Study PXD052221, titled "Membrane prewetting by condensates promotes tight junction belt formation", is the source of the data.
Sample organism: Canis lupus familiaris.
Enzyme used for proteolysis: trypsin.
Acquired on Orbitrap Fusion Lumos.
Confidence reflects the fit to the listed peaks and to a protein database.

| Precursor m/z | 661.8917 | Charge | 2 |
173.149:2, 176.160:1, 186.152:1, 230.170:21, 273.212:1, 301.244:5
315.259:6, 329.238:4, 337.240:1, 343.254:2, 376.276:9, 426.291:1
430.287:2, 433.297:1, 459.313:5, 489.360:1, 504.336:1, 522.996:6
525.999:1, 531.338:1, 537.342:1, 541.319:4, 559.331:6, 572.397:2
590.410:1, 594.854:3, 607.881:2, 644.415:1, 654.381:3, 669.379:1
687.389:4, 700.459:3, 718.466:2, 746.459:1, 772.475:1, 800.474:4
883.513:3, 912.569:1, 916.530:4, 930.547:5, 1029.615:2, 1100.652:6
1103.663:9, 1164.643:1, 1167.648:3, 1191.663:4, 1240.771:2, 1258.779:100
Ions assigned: 230.170 = intact tag | 301.244 = a1+ | 329.238 = b1+ | 376.276 = y1+ | 430.287 = b2+ | 459.313 = y2-CH4SO+ | 531.338 = a3+ | 541.319 = b3-H2O+ | 559.331 = b3+ | 572.397 = y3-CH4SO+ | 669.379 = b4-H2O+ | 687.389 = b4+ | 700.459 = y4-CH4SO+ | 772.475 = a5+ | 800.474 = b5+ | 883.513 = b6-CH4SO+ | 930.547 = y6-CH4SO+
Best hit: (tmt)-VTEQLM(ox)K(tmt)
Confidence: 0.99
Elemental formula: C52[13C]8H105N11[15N]2O17S | Precursor error: +0.6 ppm | Matched intensity: 32% | From protein: Signal induced proliferation associated 1 like 1 (SIPA1L1, A0A8I3N1R9) | Precursor neutral mass: 1321.769 Da | Stretches of unproven order: none